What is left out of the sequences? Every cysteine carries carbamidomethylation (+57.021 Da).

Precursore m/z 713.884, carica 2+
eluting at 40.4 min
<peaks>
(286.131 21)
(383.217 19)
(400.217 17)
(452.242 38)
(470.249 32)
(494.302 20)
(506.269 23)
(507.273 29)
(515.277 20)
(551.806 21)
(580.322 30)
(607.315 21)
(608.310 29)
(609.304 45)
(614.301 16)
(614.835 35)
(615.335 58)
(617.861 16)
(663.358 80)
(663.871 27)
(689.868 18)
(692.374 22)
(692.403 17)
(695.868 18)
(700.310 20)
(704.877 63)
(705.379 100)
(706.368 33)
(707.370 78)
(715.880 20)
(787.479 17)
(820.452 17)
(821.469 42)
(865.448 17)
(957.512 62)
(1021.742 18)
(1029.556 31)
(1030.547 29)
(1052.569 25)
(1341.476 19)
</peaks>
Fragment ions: 707.37: y6, 820.45: y7 +L, 957.51: y8 +H, 614.84: y11²⁺ +SLA, 663.36: y12²⁺ +P, 607.32: b6, 506.27: y9-NH3²⁺, 704.88: parent-H2O²⁺, 705.38: parent-H2O²⁺ 13C
Leading candidate: TPSLAHLVTCLSK [99%]
PTMs: only the fixed ones
Chemical formula: C62H107N17O19S
Calculated monoisotopic mass: 1425.7650 Da
Cleavages seen: 5 of 12
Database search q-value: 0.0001
Order not fixed by the main ion series: S3-A5, V8-K13

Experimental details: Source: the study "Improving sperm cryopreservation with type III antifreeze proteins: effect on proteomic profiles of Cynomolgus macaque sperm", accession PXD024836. Conditions of this sample: organism: Macaca fascicularis; material: sperm. Proteolytic enzyme: trypsin. The peptides were measured on timsTOF Pro.